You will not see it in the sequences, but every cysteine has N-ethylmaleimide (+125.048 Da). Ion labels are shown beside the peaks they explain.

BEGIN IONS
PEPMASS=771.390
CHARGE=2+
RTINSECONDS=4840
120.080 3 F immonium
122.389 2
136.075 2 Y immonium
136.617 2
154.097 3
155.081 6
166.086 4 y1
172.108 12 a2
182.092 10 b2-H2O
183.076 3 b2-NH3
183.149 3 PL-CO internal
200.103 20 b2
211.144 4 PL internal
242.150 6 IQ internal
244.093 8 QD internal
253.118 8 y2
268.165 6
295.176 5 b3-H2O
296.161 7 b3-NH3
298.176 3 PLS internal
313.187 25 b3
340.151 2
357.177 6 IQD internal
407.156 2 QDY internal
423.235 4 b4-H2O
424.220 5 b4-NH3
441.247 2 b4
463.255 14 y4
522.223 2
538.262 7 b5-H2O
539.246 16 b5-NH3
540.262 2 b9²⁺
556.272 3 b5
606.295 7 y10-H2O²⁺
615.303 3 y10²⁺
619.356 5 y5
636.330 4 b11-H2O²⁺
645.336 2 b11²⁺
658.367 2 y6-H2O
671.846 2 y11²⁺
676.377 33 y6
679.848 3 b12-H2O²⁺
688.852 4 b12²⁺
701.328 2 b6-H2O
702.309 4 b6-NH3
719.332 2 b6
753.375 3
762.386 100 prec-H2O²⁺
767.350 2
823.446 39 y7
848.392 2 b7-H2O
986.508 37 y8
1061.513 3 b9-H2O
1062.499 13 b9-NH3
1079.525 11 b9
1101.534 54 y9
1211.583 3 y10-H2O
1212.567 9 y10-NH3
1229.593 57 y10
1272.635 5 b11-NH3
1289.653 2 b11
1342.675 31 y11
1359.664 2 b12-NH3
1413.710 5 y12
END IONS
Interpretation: QAIQDYFGRPLSF
Match confidence: 0.99
Other possibilities: none close
Formula: C72H104N18O20
Calculated mass: 1540.7674 Da
Backbone bonds with an ion: 11 of 12
Precursor neutral mass: 1540.765 Da
Termini: one end was not made by the enzyme
Order not fixed by the main ion series: P10-L11

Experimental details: The study's record names Yarrowia lipolytica and Rhodotorula toruloides. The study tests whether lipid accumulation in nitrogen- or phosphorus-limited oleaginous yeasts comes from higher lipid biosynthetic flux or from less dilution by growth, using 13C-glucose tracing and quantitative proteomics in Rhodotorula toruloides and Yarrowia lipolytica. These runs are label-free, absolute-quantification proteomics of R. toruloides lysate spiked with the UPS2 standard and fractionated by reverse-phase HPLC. Sample conditions: strain: IFO0880; material: cells; method: label-free data-dependent acquisition, Orbitrap Fusion Lumos. Proteins were cut into peptides with trypsin. Spectra were acquired by HCD fragmentation.